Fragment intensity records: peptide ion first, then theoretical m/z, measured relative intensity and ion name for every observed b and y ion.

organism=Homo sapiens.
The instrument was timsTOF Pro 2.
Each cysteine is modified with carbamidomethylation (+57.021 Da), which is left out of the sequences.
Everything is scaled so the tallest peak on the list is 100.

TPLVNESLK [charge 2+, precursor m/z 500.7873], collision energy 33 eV
312.192 60 b3
347.229 39 y3
411.260 86 b4
476.271 33 y4
590.314 100 y5
654.346 33 b6
689.383 66 y6
802.467 6 y7
899.520 49 y8

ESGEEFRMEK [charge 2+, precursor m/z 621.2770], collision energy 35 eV
403.146 75 b4
407.196 40 y3
532.189 81 b5
563.297 88 y4
710.365 85 y5
839.408 74 y6
1025.472 42 y8
1095.441 100 b9

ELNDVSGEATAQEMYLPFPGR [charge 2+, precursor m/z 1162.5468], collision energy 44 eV
571.272 37 b5
573.314 94 y5
658.304 83 b6
686.398 90 y6
715.326 90 b7
844.368 59 b8
849.462 51 y7
915.405 100 b9
1016.453 29 b10
1087.490 50 b11
1109.545 96 y9
1638.695 30 b15

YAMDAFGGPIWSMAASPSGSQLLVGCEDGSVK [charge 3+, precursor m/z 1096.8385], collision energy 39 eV
481.175 93 b4
699.281 15 b6
756.302 69 b7
816.898 100 y16++
851.356 59 y8
931.452 72 y19++
950.425 45 y9
1023.460 29 b10
1040.488 93 y21++
1063.509 31 y10
1391.683 12 y13
1427.612 35 b13
1632.790 97 y16

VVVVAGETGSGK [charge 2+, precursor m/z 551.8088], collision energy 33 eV
291.166 57 y3
298.213 60 b3
348.188 41 y4
397.281 80 b4
449.235 100 y5
578.278 33 y6
635.299 50 y7
706.337 30 y8
805.405 43 y9
904.473 85 y10

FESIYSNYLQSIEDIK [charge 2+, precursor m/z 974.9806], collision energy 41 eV
277.118 54 b2
364.150 47 b3
477.234 51 b4
504.266 19 y4
617.350 31 y5
640.298 20 b5
704.383 26 y6
727.330 36 b6
832.441 100 y7
841.373 41 b7
945.525 22 y8
1004.436 50 b8
1108.589 25 y9
1117.520 19 b9
1222.631 46 y10
1309.663 26 y11
1472.727 48 y12